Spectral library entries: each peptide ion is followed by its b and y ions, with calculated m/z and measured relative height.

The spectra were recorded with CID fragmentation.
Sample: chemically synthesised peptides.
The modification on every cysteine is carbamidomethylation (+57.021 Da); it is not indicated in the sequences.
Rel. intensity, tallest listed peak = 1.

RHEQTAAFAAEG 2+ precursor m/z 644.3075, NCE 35
276.119   0.02 "y3"
294.167   0.01 "b2"
347.156   0.02 "y4"
397.699   0.02 "b7++"
471.233   0.09 "b8++"
494.225   0.04 "y5"
506.752   0.47 "b9++"
542.270   0.52 "b10++"
551.268   0.08 "b4"
565.262   0.02 "y6"
606.791   1.00 "b11++"
723.353   0.05 "b6"
794.390   0.12 "b7"
941.459   0.14 "b8"
1012.496   0.12 "b9"
1083.533   0.09 "b10"

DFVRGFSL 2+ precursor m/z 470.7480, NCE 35
219.134   0.46 "y2"
263.103   0.43 "b2"
288.150   0.03 "b5++"
339.700   0.06 "y6++"
362.171   0.14 "b3"
366.202   0.03 "y3"
405.201   0.35 "b7++"
413.235   0.07 "y7++"
423.224   0.09 "y4"
518.272   0.24 "b4"
575.294   0.04 "b5"
579.325   0.42 "y5"
678.393   1.00 "y6"
722.362   0.88 "b6"
809.394   0.63 "b7"

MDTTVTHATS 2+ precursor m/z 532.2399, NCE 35
207.098   0.02 "y2"
247.075   0.05 "b2"
348.122   0.03 "b3"
358.682   0.01 "y7++"
393.676   0.01 "b7++"
409.206   0.04 "y8++"
415.194   0.10 "y4"
429.195   0.06 "b8++"
449.170   0.05 "b4"
466.720   0.07 "y9++"
479.719   1.00 "b9++"
516.241   0.16 "y5"
548.238   0.04 "b5"
615.310   0.08 "y6"
649.286   0.01 "b6"
716.357   0.08 "y7"
786.345   0.03 "b7"
817.405   0.15 "y8"
857.382   0.07 "b8"
932.432   0.04 "y9"
958.430   0.09 "b9"

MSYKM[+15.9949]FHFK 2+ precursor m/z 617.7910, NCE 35
294.181   0.50 "y2"
329.140   0.17 "b5++"
382.143   0.08 "b3"
427.223   0.17 "y6++"
431.240   0.25 "y3"
471.204   0.50 "b7++"
508.755   0.92 "y7++"
510.238   0.17 "b4"
544.738   1.00 "b8++"
552.271   0.92 "y8++"
578.309   0.42 "y4"
657.273   0.08 "b5"
725.344   0.75 "y5"
804.342   0.25 "b6"
853.439   0.50 "y6"
941.401   0.83 "b7"
1016.502   0.25 "y7"
1088.469   0.42 "b8"
1103.534   0.17 "y8"

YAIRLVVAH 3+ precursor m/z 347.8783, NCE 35
156.077   0.04 "y1"
227.114   0.01 "y2"
235.108   0.10 "b2"
252.650   0.01 "b4++"
269.671   0.02 "y5++"
326.182   0.06 "y3"
358.726   0.01 "b6++"
404.264   1.00 "y7++"
439.782   0.65 "y8++"

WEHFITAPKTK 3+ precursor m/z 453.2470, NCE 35
147.113   0.04 "y1"
227.098   0.01 "b3++"
237.158   0.31 "y4++"
248.160   0.05 "y2"
272.676   0.10 "y5++"
300.632   0.02 "b4++"
316.129   0.15 "b2"
323.200   0.10 "y6++"
357.174   0.07 "b5++"
376.255   0.06 "y3"
379.742   0.04 "y7++"
407.698   0.05 "b6++"
443.216   0.18 "b7++"
473.308   1.00 "y4"
491.743   0.04 "b8++"
521.806   0.63 "y9++"
544.345   0.22 "y5"
555.790   0.02 "b9++"
586.327   0.20 "y10++"
600.257   0.22 "b4"
606.314   0.20 "b10++"
645.393   0.38 "y6"
713.341   0.06 "b5"
758.477   0.05 "y7"
814.388   0.03 "b6"
885.425   0.04 "b7"
905.545   0.02 "y8"